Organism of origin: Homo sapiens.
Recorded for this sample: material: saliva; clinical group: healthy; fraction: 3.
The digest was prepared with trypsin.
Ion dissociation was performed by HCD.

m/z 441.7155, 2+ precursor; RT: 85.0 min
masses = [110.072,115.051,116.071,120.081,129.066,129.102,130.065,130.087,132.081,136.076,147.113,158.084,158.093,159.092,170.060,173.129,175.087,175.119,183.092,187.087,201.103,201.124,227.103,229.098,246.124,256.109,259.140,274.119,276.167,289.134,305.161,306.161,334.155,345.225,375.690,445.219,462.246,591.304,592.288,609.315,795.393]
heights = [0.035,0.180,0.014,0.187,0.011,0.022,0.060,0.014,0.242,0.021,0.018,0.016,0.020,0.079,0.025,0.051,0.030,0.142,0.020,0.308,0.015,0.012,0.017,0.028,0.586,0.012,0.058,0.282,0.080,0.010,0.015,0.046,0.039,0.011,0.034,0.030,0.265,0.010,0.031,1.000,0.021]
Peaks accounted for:
175.119 → y1
276.167 → y2
462.246 → y3
609.315 → y4
305.161 → y4++
795.393 → y5
274.119 → b2
158.093 → y1-NH3
259.140 → y2-NH3
445.219 → y3-NH3
591.304 → y4-H2O
592.288 → y4-NH3
256.109 → b2-H2O
246.124 → a2
306.161 → internal-WF-CO
334.155 → internal-WF
120.081 → immonium F
159.092 → immonium W
Best candidate: SWFWTR
Confidence in the match: confident
Calculated mass: 881.4184 Da
Error: -2.2 ppm
Bond coverage: 5 of 5
Residues whose order the peaks leave open: none